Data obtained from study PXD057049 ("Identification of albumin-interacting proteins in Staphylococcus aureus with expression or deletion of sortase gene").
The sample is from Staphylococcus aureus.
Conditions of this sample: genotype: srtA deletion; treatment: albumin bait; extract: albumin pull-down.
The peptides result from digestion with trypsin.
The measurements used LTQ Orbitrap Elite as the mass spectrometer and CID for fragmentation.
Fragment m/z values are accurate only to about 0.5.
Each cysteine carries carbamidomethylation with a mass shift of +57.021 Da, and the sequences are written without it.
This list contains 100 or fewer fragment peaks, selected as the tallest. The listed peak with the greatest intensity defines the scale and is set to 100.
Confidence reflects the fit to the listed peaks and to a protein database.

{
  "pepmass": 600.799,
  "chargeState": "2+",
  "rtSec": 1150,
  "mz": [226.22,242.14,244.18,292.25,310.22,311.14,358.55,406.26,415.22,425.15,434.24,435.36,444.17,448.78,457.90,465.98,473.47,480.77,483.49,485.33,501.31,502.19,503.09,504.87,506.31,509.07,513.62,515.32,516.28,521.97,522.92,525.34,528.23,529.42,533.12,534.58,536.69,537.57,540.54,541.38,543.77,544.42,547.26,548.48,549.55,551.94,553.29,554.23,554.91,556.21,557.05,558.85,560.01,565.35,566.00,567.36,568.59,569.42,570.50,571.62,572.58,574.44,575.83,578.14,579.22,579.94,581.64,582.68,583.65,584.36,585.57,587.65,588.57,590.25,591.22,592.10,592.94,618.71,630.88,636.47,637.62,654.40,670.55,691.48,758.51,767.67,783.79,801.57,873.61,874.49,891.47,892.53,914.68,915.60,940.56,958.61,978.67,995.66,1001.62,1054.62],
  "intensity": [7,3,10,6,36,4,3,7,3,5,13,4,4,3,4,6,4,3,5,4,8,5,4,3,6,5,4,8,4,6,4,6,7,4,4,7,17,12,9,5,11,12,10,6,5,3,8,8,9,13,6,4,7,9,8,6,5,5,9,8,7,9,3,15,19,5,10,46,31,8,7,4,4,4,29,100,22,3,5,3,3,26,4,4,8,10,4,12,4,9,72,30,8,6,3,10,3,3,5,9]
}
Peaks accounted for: prec-H2O++ (592.10); b8 (891.47); y2 (310.22); b8 13C (892.53); y5 (654.40); b4 (434.24); y9++ (543.77); b5 (547.26); b9 (1054.62); b8-NH3 (874.49); b7-H2O (758.51); y4 (553.29); y8++ (515.32); a4 (406.26); y2-H2O (292.25); b4 13C (435.36); y5-H2O (636.47)
Best hit: NGDFITKDYK
Confidence: 99%
Other possibilities: n/a
Share of listed intensity explained: 37%; Cleavages seen: 7 of 9; Source protein: Lipoteichoic acid synthase (ltaS, Q99VQ4); Taxon: Staphylococcus aureus; Observed mass: 1199.583 Da; Residues whose order the peaks leave open: D3-F4, K7-D8